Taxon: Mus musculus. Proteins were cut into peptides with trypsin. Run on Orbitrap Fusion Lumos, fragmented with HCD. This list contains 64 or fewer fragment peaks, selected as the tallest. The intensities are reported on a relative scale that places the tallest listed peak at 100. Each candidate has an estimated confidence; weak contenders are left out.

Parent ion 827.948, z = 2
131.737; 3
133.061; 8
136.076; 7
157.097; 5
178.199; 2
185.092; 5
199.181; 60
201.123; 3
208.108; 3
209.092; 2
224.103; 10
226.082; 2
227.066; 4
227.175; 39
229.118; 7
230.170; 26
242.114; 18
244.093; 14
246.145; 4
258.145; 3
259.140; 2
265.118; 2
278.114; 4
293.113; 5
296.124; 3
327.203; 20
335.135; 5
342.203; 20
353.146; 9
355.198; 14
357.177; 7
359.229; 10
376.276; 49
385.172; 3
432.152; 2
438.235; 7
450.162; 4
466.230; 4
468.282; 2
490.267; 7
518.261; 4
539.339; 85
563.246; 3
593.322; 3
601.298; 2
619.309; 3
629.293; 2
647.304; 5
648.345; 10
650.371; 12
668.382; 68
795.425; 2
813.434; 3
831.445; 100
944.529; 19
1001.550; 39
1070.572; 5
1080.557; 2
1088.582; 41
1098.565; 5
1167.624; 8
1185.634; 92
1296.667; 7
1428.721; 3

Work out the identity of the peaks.
y1 +K[+229.1629]: 376.28
y2 +Y: 539.34
y3 +E: 668.38
y4 +Y: 831.45
y5 +L: 944.53
y6 +G: 1001.55
y7 +S: 1088.58
y8 +P: 1185.63
y8++: 593.32
y10 +DQ: 1428.72
b2 +LL: 227.18
b3 +D: 342.20
y3-H2O: 650.37
y4-H2O: 813.43
y7-H2O: 1070.57
y8-H2O: 1167.62
y9-NH3: 1296.67
y9-H2O++: 648.35
a2: 199.18
PS-CO internal: 157.10
PS internal: 185.09
LD-CO internal: 201.12
PSG-H2O internal: 224.10
LD internal: 229.12
PSG internal: 242.11
DQ internal: 244.09
SGL internal: 258.15
YE-CO internal: 265.12
YE internal: 293.11
PSGL internal: 355.20
LDQ internal: 357.18
PSGLY internal: 518.26
PSGLYE internal: 647.30
imm. Y: 136.08
intact tag: 230.17

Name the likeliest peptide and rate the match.
LLDQPSGLYEYK[+229.1629] [secure]

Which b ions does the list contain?
b2 and b3.